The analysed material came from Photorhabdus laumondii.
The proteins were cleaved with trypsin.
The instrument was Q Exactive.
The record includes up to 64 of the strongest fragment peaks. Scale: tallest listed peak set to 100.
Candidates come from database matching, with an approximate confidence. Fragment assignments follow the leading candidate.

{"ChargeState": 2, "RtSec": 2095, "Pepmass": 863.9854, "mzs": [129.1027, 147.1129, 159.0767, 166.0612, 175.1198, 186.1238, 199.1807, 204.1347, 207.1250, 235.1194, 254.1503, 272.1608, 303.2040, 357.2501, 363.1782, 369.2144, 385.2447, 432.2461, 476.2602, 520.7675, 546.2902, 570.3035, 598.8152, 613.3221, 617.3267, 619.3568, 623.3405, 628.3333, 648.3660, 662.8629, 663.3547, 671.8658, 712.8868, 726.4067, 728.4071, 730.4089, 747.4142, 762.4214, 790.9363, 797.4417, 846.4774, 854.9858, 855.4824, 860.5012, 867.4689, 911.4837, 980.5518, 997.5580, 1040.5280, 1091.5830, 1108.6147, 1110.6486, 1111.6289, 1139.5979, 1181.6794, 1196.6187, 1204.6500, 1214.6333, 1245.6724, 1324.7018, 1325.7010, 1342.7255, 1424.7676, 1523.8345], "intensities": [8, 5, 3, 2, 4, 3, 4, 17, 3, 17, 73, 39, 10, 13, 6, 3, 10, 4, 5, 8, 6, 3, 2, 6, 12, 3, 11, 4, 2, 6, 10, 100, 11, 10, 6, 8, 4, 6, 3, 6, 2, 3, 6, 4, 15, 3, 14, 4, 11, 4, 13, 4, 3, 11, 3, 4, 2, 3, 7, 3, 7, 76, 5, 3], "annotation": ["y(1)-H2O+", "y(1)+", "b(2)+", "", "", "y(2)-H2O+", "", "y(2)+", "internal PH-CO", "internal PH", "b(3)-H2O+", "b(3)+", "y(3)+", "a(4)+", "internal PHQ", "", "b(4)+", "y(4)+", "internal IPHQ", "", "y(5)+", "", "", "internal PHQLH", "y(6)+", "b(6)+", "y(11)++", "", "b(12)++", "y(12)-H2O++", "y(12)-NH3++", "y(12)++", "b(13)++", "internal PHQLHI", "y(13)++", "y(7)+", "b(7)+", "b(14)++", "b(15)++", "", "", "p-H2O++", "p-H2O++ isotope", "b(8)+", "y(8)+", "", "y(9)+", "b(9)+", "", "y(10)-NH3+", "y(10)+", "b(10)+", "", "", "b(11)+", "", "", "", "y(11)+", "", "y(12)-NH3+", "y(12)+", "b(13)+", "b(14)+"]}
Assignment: ASLIPHQLHIANEVGK
Assignment confidence: 99%
PTMs: none; Molecular formula: C77H127N23O22; Matched intensity: 88%; Source protein: RNA polymerase-associated protein RapA (rapA, Q7N8V1); Position in protein: 152-167; Observed mass: 1725.956 Da; Order taken from the database: A1-S2